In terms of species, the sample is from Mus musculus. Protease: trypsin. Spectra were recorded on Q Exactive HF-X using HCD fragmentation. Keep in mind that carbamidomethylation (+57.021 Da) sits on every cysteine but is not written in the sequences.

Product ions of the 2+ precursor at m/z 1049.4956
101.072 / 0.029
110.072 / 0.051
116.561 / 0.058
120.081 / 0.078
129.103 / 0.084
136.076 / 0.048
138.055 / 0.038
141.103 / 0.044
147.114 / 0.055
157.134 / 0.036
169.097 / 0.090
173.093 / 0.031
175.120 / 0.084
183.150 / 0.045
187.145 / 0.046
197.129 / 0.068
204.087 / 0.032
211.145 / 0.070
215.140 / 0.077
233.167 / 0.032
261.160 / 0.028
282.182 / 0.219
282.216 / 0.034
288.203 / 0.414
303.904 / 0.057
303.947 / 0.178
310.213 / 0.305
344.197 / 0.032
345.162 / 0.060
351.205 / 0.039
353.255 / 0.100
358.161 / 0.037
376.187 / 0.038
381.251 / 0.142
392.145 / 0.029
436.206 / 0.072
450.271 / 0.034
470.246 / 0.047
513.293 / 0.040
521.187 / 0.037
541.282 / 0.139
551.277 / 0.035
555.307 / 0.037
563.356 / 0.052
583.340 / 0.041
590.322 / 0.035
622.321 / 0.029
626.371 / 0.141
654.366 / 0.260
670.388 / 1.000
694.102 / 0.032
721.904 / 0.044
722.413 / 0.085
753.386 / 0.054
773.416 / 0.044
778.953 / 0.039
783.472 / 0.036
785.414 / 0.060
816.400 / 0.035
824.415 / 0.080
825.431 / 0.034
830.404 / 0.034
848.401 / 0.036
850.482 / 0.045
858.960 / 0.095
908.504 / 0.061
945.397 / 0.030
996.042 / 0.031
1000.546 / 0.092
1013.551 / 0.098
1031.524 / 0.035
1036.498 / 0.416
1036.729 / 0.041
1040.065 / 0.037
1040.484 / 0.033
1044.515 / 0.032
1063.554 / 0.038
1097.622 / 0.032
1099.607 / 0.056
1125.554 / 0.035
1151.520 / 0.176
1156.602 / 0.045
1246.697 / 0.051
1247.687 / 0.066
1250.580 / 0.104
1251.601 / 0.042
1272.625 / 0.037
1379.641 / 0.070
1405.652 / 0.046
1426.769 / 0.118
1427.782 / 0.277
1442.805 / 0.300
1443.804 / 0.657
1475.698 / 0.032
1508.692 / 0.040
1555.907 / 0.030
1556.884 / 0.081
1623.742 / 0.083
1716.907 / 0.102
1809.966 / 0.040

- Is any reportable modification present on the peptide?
  No, there is none to report.

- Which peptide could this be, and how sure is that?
  LTIFDEEVDPDAGLFSSDK - 99%

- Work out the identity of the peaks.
  m/z 120.081: immonium F
m/z 129.103: y1-18
m/z 147.114: y1
m/z 187.145: a2
m/z 197.129: b2-18
m/z 215.140: b2
m/z 310.213: b3-18
m/z 436.206: y4
m/z 590.322: b5
m/z 753.386: y7
m/z 824.415: y8
m/z 830.404: b7-18
m/z 848.401: b7
m/z 1036.498: y10
m/z 1040.484: precursor-18^2+
m/z 1151.520: y11
m/z 1250.580: y12
m/z 1379.641: y13
m/z 1508.692: y14
Further peaks fit a co-eluting peptide: APLVCLPVFVSKDPGLDLR, charge 2, m/z 1048.58; its peaks: b2 169.097, y1 175.120, b3 282.182, y2 288.203, b4 381.251, b5 541.282, b6 654.366, y6 670.388, y7 785.414, y9 1000.546, y13 1442.805